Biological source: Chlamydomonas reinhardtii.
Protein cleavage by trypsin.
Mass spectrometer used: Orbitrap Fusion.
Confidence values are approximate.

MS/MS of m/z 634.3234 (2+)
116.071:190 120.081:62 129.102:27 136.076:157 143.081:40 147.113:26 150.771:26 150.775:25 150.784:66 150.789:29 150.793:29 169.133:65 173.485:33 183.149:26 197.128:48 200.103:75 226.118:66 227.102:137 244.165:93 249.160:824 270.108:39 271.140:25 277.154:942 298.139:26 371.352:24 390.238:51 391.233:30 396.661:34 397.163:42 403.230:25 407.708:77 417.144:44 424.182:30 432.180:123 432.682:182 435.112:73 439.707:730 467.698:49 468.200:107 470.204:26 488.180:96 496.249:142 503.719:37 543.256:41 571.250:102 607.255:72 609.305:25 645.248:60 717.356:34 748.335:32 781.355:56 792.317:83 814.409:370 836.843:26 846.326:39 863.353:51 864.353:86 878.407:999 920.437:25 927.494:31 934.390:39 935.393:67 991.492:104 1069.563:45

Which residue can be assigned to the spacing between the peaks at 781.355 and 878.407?
Peak-to-peak difference 97.052; matches proline (P), residue mass 97.053.

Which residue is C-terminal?
K, lysine.

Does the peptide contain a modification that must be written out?
Yes. On the peptide: oxidation on M7.

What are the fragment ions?
imm(F) 120.081; y1-H2O 129.102; imm(Y) 136.076; y1 147.113; y2 244.165; a2 249.160; internal-PGD 270.108; b2 277.154; b3 390.238; y3 391.233; y8-CH4SO²⁺ 407.708; internal-PGDM(ox) 417.144; y8²⁺ 439.707; internal-PGDM(ox)A 488.180; y9²⁺ 496.249; y5 609.305; y7-CH4SO 717.356; y7 781.355; y8-CH4SO 814.409; y8 878.407; y9-CH4SO 927.494; y9 991.492

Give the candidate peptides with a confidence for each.
#1 LYIPGDM(ox)AFPK - 99%

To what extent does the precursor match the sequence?
We calculate m/z 634.3232, so the error is +0.3 ppm.

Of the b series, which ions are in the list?
b2 and b3.

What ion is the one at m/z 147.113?
m/z 147.113 is assigned as y1, that is, the last residue (K), charge 1+.

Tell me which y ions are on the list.
y1, y2, y3, y5, y7, y8 and y9.